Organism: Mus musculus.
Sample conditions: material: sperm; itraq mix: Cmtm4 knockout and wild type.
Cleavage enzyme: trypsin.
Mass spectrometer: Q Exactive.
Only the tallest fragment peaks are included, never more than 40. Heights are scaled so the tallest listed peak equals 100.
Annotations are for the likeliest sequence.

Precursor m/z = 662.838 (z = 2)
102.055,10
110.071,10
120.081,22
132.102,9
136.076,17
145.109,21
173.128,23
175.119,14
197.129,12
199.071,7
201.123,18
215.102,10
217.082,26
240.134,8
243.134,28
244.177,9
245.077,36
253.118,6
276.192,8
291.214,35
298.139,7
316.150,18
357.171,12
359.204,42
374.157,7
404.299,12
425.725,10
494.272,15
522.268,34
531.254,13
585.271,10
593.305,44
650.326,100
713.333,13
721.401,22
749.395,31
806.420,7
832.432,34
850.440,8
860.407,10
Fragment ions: 132.102 -> y1; 244.177 -> b1; 359.204 -> b2; 522.268 -> b3; 593.305 -> b4; 650.326 -> b5; 749.395 -> b6; 850.440 -> b7; 243.134 -> y2-H2O; 832.432 -> b7-H2O; 494.272 -> a3; 721.401 -> a6; 173.128 -> internal-VT-CO; 201.123 -> internal-VT; 215.102 -> internal-VD; 217.082 -> internal-DE-CO; 245.077 -> internal-DE; 298.139 -> internal-TVD-H2O; 316.150 -> internal-TVD; 102.055 -> immonium E; 136.076 -> immonium Y; 145.109 -> tag ion
Best hit: (+144.10)-VDYAGVTVDEL [high, 99%]
Modified residues: an iTRAQ 4-plex tag on the N-terminus | Calculated mass: 1323.6680 Da | Share of listed intensity explained: 72% | Cleavages seen: 8 of 10 | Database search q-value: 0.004 | Protein: Phosphatidylethanolamine-binding protein 1 (Pebp1, P70296)